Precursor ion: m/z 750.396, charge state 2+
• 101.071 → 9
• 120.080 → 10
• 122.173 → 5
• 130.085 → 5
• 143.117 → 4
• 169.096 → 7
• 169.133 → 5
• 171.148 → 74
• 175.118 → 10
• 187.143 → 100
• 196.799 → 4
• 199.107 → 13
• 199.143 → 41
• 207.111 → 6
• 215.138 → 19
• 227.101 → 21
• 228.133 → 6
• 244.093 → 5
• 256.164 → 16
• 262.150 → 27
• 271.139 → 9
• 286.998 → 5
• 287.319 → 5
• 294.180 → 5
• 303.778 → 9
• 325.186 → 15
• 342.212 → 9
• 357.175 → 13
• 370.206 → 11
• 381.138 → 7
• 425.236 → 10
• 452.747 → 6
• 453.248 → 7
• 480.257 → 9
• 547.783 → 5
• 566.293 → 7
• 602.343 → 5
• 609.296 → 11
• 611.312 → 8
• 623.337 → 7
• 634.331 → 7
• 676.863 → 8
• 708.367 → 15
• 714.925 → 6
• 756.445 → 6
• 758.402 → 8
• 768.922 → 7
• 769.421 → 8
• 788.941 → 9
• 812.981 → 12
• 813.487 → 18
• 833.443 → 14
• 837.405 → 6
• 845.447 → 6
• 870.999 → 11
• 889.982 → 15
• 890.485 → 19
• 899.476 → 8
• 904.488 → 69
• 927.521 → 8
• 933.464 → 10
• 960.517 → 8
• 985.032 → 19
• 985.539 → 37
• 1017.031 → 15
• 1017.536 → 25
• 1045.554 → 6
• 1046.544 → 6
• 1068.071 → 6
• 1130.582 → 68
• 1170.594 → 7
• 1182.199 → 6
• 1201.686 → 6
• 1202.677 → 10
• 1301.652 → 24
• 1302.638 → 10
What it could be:
* VVGNPEPVVEWFK | 0.99
PTMs: none
Formula: C72H106N16O19
Theoretical neutral mass: 1498.7820 Da
Matched intensity: 38%
Bond coverage: 8 of 12
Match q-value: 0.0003
Observed mass: 1498.777 Da
Residues whose order the peaks leave open: P5-E6, P7-V8, F12-K13
Explained peaks: 120.080 is imm F | 130.085 is y1-17 | 171.148 is a2 | 199.143 is b2 | 256.164 is b3 | 271.139 is internal-VGN | 294.180 is y2 | 342.212 is a4 | 370.206 is b4 | 425.236 is internal-EPVV | 452.747 is y7(2+) | 453.248 is y7(2+) iso1 | 480.257 is y3 | 609.296 is y4 | 611.312 is internal-PVVEW | 708.367 is y5 | 904.488 is y7 | 1130.582 is y9 | 1301.652 is y11

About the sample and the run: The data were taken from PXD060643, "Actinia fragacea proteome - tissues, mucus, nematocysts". The biological material was derived from Actinia fragacea. Peptides were produced with trypsin as the protease. Spectra from Q Exactive HF, fragmentation method HCD.